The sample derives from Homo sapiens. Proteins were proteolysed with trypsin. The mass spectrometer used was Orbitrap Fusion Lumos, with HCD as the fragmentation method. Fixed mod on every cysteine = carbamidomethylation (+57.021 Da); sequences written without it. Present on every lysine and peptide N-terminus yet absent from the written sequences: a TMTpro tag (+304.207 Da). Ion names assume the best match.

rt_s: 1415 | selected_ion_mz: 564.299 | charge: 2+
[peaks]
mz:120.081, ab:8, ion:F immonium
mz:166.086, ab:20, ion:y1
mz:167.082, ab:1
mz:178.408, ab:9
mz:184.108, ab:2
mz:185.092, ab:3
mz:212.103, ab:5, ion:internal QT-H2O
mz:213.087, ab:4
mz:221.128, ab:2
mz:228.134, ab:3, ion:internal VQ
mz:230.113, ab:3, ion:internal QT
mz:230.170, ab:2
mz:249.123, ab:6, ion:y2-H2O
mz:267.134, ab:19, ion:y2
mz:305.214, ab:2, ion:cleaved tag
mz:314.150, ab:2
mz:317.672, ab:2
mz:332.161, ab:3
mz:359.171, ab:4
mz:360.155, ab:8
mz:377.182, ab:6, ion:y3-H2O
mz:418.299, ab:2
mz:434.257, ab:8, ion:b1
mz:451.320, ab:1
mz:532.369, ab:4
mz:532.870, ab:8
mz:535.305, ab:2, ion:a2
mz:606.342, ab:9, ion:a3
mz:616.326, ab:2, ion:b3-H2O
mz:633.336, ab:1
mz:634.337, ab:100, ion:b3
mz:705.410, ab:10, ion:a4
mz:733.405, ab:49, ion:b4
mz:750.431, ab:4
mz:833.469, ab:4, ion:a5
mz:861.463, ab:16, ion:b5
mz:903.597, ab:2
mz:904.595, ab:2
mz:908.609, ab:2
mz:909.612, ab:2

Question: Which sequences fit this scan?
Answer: EEAVQTF (confidence 98%)

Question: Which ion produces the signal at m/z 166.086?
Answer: The annotation at m/z 166.086 is y1, which stands for the last residue (F), charge 1+.

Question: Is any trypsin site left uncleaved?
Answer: No, none.

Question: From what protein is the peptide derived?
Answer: Importin-5 (IPO5, O00410), residues 1007 to 1013.

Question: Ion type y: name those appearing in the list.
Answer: y1 and y2.